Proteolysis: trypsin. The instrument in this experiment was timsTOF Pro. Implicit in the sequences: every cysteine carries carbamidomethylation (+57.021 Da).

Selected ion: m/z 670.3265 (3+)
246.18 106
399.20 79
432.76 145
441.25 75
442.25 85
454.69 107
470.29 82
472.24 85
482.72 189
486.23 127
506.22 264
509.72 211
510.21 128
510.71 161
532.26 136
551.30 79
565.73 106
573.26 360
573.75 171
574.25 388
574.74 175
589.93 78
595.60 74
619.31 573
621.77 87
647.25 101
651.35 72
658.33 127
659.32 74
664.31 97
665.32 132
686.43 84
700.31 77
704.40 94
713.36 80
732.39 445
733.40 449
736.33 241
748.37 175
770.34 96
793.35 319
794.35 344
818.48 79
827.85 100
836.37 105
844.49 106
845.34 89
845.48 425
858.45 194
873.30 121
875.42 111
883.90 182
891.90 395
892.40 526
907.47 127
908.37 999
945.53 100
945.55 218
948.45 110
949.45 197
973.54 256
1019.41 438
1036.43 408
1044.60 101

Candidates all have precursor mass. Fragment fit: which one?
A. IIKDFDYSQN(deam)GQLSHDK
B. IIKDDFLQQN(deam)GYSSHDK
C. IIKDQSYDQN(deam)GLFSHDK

B, that is, IIKDDFLQQN(deam)GYSSHDK. The number of matched b and y ions is 8 for A, 17 for B and 7 for C.

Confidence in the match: secure, 99%
Peak assignments: 399.20 [y3]; 454.69 [y8++]; 470.29 [b4]; 472.24 [int. IKDD]; 486.23 [y4]; 506.22 [int. KDDF]; 509.72 [y9-H2O++]; 510.21 [y9-NH3++]; 510.71 [y9-NH3++ M+1]; 551.30 [b9++]; 573.26 [y5]; 573.75 [y10-H2O++]; 664.31 [precursor-H2O+++]; 704.40 [a6]; 732.39 [b6]; 736.33 [y6]; 770.34 [y13++]; 793.35 [y7]; 827.85 [y14++]; 845.48 [b7]; 891.90 [y15++]; 892.40 [y15++ M+1]; 908.37 [y8]; 945.55 [a8]; 948.45 [y16++]; 973.54 [b8]; 1019.41 [y9-NH3]; 1036.43 [y9]